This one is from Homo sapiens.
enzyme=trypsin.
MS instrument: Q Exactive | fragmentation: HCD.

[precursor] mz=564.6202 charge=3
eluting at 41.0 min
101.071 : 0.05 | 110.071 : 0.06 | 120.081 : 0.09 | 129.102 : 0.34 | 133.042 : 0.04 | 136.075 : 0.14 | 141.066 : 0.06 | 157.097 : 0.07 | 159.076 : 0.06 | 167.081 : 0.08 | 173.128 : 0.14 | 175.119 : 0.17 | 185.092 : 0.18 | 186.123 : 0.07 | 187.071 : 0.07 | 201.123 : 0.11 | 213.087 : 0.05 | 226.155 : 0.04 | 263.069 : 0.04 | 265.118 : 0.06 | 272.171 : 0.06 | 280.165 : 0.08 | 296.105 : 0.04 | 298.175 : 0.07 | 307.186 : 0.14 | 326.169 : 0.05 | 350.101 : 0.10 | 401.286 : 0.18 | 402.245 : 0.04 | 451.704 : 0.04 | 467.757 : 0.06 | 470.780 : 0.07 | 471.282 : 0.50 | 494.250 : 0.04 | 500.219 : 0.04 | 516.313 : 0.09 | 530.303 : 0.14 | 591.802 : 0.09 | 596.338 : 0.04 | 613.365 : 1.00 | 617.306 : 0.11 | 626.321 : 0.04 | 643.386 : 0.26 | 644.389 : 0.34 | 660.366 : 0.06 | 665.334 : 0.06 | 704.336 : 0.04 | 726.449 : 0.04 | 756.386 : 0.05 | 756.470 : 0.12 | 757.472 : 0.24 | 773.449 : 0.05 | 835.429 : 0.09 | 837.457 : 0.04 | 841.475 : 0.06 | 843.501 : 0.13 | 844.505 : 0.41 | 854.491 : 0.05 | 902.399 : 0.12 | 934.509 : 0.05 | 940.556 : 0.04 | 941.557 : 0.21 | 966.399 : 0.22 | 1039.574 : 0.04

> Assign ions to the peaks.
  101.07 immonium Q
  175.12 y(1)
  186.12 b(2)
  307.19 y(5)²⁺
  326.17 internal DIP
  350.10 internal SM(ox)D
  401.29 y(3)
  516.31 y(4)
  596.34 y(5)-NH3
  613.37 y(5)
  617.31 b(6)
  704.34 b(7)
  726.45 y(6)
  841.48 y(7)
  902.40 b(9)-CH4SO
  966.40 b(9)

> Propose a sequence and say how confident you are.
GKGM(ox)QVSM(ox)DIPDILR
Certainty: 0.99
Probable second peptide in the scan: ADPSILQNLR [z=2] - b(2) 187.07, y(3) 402.25, y(4) 530.30, y(5) 643.39, y(6) 756.47, y(7) 843.50, y(8) 940.56